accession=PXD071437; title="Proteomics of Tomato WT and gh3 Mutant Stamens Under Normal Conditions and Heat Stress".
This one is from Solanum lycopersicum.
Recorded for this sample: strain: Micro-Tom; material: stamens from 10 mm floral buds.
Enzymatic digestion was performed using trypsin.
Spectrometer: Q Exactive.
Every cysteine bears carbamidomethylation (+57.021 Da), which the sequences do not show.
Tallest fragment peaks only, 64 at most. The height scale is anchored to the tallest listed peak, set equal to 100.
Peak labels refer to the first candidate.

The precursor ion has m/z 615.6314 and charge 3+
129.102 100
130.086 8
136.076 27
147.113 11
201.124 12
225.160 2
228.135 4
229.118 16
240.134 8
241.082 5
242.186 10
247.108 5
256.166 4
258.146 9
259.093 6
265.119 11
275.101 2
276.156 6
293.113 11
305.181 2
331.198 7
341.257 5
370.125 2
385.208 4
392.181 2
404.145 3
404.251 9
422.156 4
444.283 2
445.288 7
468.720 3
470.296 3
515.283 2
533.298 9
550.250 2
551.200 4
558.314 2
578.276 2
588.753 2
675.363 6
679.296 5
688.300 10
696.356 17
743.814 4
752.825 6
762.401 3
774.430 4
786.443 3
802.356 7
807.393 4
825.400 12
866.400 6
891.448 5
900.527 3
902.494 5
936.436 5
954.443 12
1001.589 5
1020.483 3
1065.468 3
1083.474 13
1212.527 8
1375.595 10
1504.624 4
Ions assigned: 147.113 y1 +K, 276.156 y2 +E, 404.251 y3 +K, 533.298 y4 +E, 696.356 y5 +Y, 825.400 y6 +E, 954.443 y7 +E, 1083.474 y8 +E, 1212.527 y9 +E, 1375.595 y10 +Y, 688.300 y10(2+), 1504.624 y11 +E, 752.825 y11(2+), 802.356 y12(2+) +V, 866.400 y13(2+) +K, 242.186 b2 +LK, 341.257 b3 +V, 470.296 b4 +E, 762.401 b6 +YE, 891.448 b7 +E, 1020.483 b8 +E, 129.102 y1-18, 130.086 y1-17, 258.146 y2-18, 515.283 y4-18, 807.393 y6-18, 936.436 y7-18, 468.720 y7-18(2+), 1065.468 y8-18, 679.296 y10-18(2+), 743.814 y11-18(2+), 225.160 b2-17, 201.124 int(VE-28), 229.118 int(VE), 241.082 int(EE-18), 259.093 int(EE), 265.119 int(EY-28), 275.101 int(EY-18), 293.113 int(EY), 392.181 int(VEY), 404.145 int(EYE-18), 422.156 int(EYE), 550.250 int(EYEK), 551.200 int(EYEE), 136.076 imm. Y
Top candidate: LKVEYEEEEYEKEK - confident
Modified residues: none
Chemical formula: C82H125N17O31
Theoretical neutral mass: 1843.8727 Da
Error: -0.2 ppm
Backbone bonds with an ion: 13 of 13
Measured neutral mass: 1843.872 Da
Residues whose order the peaks leave open: none